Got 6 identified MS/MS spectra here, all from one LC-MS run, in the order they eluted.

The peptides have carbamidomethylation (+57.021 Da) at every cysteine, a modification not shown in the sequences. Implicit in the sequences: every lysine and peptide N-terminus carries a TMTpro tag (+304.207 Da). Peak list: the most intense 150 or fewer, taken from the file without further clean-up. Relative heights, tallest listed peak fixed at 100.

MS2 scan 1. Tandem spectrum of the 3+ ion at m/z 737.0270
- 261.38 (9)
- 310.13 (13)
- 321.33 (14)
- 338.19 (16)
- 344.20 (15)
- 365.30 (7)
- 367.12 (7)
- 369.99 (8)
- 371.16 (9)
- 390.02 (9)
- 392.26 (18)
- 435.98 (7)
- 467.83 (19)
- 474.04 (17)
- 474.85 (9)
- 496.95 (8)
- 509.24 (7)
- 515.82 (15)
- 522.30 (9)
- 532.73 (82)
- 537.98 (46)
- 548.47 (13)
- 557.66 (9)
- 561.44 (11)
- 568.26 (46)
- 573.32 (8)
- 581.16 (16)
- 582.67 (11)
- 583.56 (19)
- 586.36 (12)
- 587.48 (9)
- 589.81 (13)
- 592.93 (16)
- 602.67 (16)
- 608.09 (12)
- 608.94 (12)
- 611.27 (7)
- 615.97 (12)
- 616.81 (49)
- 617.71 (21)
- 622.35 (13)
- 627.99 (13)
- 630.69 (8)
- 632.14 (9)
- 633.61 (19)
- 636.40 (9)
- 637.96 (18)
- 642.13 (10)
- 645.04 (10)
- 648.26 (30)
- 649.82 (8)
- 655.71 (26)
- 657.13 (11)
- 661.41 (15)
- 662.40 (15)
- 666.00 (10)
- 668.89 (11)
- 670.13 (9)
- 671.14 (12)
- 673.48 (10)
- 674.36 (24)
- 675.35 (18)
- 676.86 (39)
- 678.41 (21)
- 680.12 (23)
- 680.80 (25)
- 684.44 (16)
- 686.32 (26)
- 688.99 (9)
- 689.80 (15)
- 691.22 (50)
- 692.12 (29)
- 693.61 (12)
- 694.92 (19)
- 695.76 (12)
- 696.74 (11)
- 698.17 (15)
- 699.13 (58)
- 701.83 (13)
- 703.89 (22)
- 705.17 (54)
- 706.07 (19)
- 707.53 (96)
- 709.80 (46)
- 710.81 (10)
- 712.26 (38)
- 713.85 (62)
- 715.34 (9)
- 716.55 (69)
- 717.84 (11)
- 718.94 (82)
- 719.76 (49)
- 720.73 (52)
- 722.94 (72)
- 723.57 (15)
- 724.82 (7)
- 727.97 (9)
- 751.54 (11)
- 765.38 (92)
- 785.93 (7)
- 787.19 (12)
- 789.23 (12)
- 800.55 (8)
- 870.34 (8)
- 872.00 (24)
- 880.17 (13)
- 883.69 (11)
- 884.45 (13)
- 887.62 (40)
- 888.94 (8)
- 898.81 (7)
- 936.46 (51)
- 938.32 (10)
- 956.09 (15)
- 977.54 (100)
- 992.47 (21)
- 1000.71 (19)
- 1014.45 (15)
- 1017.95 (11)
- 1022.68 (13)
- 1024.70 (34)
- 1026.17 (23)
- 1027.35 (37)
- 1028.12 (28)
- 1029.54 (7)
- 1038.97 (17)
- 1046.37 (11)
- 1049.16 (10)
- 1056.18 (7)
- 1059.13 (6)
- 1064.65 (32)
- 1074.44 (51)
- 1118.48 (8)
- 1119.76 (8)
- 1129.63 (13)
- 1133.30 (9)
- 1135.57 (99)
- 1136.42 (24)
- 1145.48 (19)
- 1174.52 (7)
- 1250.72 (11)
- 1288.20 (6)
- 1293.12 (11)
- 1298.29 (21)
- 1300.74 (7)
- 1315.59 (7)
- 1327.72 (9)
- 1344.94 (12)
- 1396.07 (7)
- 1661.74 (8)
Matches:
  RSEEEEAPPDGAVAEYR 99%
Peak annotations: 977.54: y_9 | 1135.57: b_7 | 765.38: y_7 | 532.73: b_6(2+) | 722.94: b_10(2+) | 713.85: b_10-H2O(2+) | 936.46: b_15(2+) | 1074.44: y_10 | 616.81: b_8(2+) | 537.98: y_10(2+) | 568.26: b_7(2+) | 1064.65: b_6 | 872.00: b_14(2+) | 1136.42: b_7 M+1 | 1145.48: y_11 | 637.96: y_12(2+) | 338.19: y_2 | 548.47: b_2 | 787.19: b_12(2+) | 1017.95: b_16(2+) | 751.54: b_11(2+) | 573.32: y_11(2+) | 1661.74: y_15 | 1118.48: b_7-NH3

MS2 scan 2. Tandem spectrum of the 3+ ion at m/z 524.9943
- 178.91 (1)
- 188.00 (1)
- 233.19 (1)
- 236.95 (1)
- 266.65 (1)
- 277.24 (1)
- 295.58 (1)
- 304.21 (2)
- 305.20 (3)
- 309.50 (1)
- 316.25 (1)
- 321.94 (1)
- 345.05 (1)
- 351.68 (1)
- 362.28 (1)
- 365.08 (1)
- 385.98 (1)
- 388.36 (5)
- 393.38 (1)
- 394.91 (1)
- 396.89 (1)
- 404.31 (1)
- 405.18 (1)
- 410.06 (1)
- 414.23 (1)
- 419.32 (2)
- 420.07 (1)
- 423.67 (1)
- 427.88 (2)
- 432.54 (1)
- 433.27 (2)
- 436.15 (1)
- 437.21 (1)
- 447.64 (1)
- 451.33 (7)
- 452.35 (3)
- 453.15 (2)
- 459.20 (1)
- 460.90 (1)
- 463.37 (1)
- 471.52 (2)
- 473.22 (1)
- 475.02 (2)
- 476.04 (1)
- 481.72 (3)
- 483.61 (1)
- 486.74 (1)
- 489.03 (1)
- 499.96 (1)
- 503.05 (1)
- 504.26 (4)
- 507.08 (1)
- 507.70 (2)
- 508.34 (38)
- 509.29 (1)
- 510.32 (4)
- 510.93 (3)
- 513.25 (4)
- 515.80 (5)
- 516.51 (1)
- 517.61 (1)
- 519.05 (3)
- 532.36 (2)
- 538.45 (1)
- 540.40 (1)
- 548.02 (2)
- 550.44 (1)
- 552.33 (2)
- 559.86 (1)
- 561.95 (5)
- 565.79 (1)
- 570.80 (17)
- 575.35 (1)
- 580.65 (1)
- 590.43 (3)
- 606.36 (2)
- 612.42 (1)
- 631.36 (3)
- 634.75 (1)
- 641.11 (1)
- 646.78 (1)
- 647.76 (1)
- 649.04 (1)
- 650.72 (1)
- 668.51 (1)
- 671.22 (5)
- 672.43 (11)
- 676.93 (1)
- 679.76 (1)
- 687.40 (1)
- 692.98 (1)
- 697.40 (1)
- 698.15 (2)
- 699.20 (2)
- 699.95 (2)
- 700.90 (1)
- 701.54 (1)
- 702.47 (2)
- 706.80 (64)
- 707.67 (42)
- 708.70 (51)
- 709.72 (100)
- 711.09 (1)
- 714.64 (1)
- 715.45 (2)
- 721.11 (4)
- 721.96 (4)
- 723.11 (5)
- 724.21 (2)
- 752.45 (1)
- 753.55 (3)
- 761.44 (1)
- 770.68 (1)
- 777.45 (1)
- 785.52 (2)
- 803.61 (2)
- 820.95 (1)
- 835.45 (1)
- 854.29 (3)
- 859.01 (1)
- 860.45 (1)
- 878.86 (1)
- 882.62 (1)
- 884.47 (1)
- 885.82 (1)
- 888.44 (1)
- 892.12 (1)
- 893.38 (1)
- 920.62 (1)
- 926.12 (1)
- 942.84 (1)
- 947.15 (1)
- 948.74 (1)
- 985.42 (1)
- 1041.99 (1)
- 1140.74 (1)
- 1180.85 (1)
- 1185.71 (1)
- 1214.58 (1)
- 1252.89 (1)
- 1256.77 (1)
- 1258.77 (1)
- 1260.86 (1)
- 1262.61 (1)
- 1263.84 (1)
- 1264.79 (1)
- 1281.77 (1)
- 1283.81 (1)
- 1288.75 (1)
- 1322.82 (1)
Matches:
  GAVVATYRK 90%
Peak annotations: 570.80: y_7(2+) | 451.33: y_1 | 504.26: a_3 | 519.05: precursor-H2O(3+) | 753.55: y_3-NH3 | 631.36: b_4 | 590.43: y_2-NH3 | 452.35: y_1 M+1 | 532.36: b_3 | 606.36: y_8(2+)

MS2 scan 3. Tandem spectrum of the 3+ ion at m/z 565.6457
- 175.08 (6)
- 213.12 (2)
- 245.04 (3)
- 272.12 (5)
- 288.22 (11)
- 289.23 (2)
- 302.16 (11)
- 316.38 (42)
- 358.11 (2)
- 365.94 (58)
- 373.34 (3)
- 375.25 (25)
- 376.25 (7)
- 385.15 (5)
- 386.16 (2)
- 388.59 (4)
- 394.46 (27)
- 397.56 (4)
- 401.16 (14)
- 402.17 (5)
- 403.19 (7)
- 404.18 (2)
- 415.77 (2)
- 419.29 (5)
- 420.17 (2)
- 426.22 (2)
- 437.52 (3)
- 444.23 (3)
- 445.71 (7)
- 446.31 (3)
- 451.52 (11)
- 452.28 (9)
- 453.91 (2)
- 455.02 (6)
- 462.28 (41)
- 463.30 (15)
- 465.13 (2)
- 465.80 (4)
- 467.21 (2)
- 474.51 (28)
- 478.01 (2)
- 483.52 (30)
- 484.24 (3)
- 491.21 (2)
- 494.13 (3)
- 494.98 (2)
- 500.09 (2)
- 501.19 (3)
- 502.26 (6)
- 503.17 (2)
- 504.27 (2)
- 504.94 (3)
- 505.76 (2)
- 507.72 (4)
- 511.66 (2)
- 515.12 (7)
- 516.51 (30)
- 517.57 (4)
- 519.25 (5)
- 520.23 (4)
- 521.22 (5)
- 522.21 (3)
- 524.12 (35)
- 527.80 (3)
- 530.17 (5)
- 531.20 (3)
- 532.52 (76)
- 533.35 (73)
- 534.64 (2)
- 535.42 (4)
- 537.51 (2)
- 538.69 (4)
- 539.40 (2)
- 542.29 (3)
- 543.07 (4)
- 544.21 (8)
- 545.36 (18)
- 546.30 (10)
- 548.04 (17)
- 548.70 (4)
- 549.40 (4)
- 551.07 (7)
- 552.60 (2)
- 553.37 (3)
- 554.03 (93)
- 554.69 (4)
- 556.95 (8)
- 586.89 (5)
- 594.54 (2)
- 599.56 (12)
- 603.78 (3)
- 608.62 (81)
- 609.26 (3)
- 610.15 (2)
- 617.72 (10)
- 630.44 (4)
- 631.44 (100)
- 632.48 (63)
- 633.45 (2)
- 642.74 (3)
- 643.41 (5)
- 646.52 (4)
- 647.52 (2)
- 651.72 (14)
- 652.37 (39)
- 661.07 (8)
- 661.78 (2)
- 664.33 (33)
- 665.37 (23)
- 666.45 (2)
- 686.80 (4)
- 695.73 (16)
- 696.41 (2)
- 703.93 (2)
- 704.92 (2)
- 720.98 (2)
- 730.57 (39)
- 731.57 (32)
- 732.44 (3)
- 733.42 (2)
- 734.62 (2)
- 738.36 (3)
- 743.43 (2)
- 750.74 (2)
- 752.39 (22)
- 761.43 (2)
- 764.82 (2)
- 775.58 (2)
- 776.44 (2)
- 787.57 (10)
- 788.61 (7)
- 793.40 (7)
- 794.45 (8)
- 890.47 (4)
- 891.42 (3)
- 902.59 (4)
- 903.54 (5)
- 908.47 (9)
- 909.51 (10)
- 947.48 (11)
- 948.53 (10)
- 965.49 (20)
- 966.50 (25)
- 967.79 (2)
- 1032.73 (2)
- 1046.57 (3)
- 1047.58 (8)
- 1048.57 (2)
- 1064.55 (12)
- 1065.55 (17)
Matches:
  NLVVGDETTSSLR 99%
Peak annotations: 631.44: b_3 | 608.62: b_9-H2O(2+) | 532.52: y_10(2+) or b_2 | 365.94: b_4(2+) | 316.38: b_3(2+) | 462.28: y_4 | 730.57: b_4 | 664.33: y_6 | 483.52: y_9(2+) | 516.51: b_7(2+) | 394.46: b_5(2+) | 375.25: y_3 | 965.49: y_9 | 545.36: y_5-H2O | 463.30: y_4 M+1 | 1064.55: y_10 | 288.22: y_2 | 947.48: y_9-H2O | 617.72: b_9(2+) | 787.57: b_5 | 908.47: y_8 | 376.25: y_3 M+1 | 793.40: y_7 | 175.08: y_1 | 419.29: b_1 | 902.59: b_6 | 420.17: b_1 M+1

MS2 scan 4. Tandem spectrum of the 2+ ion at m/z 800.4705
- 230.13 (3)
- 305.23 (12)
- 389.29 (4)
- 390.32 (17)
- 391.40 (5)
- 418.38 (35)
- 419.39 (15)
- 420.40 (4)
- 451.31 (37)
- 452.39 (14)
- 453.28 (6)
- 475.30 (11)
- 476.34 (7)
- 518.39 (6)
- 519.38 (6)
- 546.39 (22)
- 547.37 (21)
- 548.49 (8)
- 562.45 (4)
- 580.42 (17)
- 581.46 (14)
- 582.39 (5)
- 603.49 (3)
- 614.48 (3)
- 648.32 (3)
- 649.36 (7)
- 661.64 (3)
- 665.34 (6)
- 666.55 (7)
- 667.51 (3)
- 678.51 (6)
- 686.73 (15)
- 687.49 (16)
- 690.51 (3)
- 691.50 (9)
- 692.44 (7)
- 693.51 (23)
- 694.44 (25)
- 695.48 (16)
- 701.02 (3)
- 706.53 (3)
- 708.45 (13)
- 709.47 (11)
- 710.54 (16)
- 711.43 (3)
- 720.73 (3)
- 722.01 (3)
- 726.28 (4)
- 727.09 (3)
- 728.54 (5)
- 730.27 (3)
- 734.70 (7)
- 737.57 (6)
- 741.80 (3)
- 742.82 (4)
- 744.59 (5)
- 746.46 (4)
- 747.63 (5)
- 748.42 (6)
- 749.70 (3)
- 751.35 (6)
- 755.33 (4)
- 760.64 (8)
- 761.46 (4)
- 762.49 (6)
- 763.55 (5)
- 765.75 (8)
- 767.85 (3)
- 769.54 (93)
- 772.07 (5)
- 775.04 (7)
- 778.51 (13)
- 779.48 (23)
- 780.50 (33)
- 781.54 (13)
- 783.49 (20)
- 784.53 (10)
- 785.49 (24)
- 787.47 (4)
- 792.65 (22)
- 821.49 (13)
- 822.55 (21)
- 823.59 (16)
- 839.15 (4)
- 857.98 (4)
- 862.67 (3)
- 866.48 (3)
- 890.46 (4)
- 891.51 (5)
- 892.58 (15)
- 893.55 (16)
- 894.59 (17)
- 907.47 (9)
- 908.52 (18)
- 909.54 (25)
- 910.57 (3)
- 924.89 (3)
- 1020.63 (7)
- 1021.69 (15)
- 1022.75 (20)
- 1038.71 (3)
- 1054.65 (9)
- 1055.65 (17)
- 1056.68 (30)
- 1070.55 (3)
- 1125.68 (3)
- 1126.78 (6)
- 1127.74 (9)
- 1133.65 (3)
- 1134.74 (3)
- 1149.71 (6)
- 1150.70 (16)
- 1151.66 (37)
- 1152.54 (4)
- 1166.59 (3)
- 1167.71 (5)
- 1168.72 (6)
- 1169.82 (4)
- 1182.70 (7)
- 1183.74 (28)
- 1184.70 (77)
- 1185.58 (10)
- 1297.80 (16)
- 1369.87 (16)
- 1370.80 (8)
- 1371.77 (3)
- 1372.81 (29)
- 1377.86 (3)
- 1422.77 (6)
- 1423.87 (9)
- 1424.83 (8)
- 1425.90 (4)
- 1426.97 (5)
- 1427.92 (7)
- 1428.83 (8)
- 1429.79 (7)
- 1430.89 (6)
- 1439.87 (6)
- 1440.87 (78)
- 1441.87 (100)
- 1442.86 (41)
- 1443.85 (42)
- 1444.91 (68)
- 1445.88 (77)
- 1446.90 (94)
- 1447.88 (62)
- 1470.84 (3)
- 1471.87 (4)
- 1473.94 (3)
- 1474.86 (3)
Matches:
  LGAFQAQEK 90%
Peak annotations: 451.31: y_1 | 418.38: b_1 | 693.51: b_4 | 779.48: y_4 | 546.39: b_3 | 580.42: y_2 | 390.32: a_1 | 892.58: b_6 | 452.39: y_1 M+1 | 821.49: b_5 | 708.45: y_3 | 475.30: b_2 | 907.47: y_5 | 691.50: y_3-NH3 | 1054.65: y_6 | 1020.63: b_7 | 1182.70: y_8 | 1149.71: b_8 | 762.49: y_4-NH3 | 518.39: a_3 | 562.45: y_2-H2O | 1125.68: y_7 | 690.51: y_3-H2O

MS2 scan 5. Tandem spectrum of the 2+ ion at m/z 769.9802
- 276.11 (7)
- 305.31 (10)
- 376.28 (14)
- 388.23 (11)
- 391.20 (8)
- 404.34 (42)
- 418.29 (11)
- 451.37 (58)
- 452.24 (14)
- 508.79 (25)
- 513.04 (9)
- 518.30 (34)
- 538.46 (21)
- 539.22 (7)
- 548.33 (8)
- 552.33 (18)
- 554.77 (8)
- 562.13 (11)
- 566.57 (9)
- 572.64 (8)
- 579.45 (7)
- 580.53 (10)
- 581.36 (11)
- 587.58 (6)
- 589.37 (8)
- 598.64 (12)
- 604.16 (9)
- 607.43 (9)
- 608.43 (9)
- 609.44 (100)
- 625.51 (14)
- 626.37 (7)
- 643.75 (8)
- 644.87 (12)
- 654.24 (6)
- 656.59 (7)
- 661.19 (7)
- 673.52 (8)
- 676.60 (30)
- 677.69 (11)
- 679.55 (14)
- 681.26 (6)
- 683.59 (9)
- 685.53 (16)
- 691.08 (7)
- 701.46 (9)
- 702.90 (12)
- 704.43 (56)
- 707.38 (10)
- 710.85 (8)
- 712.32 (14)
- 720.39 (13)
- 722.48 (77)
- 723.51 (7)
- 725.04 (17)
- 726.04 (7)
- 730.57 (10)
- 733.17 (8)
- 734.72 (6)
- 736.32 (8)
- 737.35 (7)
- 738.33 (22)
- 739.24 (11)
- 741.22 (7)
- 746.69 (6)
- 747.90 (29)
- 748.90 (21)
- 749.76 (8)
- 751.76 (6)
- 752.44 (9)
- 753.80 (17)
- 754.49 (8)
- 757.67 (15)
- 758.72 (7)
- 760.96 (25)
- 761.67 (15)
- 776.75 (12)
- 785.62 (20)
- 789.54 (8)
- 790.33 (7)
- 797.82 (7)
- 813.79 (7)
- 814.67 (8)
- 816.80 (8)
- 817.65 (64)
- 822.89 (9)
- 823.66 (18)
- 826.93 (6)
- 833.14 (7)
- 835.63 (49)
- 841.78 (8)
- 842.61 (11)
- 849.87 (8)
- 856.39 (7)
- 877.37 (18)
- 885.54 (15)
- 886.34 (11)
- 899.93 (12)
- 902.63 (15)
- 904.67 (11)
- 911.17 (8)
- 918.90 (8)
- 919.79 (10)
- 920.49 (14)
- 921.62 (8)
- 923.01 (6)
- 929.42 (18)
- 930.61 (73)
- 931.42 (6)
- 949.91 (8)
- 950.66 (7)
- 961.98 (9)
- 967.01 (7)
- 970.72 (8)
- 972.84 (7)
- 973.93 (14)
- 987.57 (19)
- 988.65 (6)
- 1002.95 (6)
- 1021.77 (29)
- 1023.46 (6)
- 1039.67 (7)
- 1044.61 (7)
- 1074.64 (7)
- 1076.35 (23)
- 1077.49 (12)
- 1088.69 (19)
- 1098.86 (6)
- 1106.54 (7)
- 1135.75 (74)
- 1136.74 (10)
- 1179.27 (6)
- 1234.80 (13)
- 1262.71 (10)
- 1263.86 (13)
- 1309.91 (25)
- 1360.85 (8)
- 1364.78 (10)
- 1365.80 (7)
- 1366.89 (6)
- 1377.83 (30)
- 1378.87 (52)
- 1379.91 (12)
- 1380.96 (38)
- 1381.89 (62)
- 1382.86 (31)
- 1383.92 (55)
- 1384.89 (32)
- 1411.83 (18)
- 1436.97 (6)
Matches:
  VNWLLGTK 99%
Peak annotations: 609.44: y_3 | 722.48: y_4 | 1135.75: y_7 | 930.61: b_5 | 817.65: b_4 | 451.37: y_1 | 704.43: b_3 | 835.63: y_5 | 404.34: b_1 | 518.30: b_2 | 676.60: a_3 | 1021.77: y_6 | 760.96: precursor-H2O(2+) | 1088.69: b_7 | 987.57: b_6 | 552.33: y_2 | 452.24: y_1 M+1 | 376.28: a_1 | 418.29: y_5(2+) | 1136.74: y_7 M+1 | 723.51: y_4 M+1 | 988.65: b_6 M+1 | 931.42: b_5 M+1

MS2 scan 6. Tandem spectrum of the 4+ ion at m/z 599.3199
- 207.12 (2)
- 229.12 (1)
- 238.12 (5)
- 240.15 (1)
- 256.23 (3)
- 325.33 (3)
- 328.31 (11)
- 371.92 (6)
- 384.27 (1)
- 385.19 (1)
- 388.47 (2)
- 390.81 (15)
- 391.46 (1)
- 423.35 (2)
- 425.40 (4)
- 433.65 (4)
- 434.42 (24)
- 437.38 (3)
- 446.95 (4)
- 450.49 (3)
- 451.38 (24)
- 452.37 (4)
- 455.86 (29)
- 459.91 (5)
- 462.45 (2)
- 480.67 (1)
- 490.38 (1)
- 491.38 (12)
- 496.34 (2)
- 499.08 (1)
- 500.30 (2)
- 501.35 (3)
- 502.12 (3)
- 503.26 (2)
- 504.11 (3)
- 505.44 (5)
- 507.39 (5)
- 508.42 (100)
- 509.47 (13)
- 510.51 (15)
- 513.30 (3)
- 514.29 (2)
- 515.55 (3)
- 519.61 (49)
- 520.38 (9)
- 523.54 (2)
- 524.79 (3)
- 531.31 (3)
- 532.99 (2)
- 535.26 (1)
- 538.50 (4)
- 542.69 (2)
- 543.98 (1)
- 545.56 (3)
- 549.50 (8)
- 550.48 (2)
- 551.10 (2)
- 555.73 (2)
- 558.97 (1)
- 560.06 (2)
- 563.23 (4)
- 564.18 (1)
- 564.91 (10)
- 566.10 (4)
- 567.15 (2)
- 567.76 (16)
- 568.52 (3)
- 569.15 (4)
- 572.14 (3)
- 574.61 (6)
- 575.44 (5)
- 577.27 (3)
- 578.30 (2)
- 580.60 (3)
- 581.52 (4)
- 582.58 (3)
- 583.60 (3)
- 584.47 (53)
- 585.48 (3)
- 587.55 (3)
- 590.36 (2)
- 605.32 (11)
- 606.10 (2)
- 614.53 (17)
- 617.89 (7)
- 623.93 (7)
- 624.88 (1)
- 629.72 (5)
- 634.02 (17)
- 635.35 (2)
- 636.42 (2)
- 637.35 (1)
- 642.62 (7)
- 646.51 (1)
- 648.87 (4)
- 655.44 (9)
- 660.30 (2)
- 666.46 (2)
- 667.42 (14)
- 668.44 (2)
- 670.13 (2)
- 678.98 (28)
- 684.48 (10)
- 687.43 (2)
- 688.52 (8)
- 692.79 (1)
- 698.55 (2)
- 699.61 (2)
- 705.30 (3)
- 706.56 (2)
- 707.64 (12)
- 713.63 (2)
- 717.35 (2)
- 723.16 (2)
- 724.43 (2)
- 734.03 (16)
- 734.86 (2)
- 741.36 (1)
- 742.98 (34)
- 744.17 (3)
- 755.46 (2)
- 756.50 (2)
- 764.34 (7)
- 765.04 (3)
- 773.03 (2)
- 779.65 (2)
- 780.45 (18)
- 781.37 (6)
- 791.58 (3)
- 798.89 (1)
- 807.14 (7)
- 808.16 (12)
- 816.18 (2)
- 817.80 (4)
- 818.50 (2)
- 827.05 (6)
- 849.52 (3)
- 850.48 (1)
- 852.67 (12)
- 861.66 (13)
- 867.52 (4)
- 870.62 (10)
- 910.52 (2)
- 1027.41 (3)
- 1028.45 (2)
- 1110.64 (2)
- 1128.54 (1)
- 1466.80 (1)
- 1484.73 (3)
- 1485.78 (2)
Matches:
  GFSAISCTVEGAPASFGK 99%
Peak annotations: 508.42: y_2 | 584.47: y_9(2+) | 519.61: y_8(2+) | 742.98: b_12(2+) | 455.86: y_6(2+) | 678.98: b_10(2+) | 451.38: y_1 | 434.42: b_6(2+) or y_1-NH3 | 780.45: b_5 | 614.53: b_9(2+) | 634.02: y_10(2+) | 734.03: b_12-H2O(2+) | 390.81: b_5(2+) | 667.42: b_4 | 509.47: y_2 M+1 | 861.66: b_15-H2O(2+) | 707.64: b_11(2+) | 808.16: y_13(2+) | 328.31: y_3(2+) | 605.32: b_9-H2O(2+) | 870.62: b_15(2+) | 564.91: b_8(2+) | 684.48: y_11(2+) | 655.44: y_3 | 827.05: b_14(2+) | 781.37: b_5 M+1 | 452.37: y_1 M+1 | 867.52: b_6 | 849.52: b_6-H2O | 1484.73: b_12 | 1110.64: b_8-H2O | 668.44: b_4 M+1 | 1485.78: b_12 M+1 | 850.48: b_6-H2O M+1

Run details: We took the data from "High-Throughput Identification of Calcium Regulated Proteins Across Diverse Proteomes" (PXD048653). Organism: Homo sapiens. Conditions of this sample: strain: HEK293T; material: cell lysate, soluble fraction after heating; treatment: thermal gradient 42-62 °C (PISA); fraction: 2. Proteolysis was carried out with trypsin. MS2 spectra: CID, acquired on Orbitrap Eclipse. Fragments were measured at unit resolution, so match them within 0.5 m/z.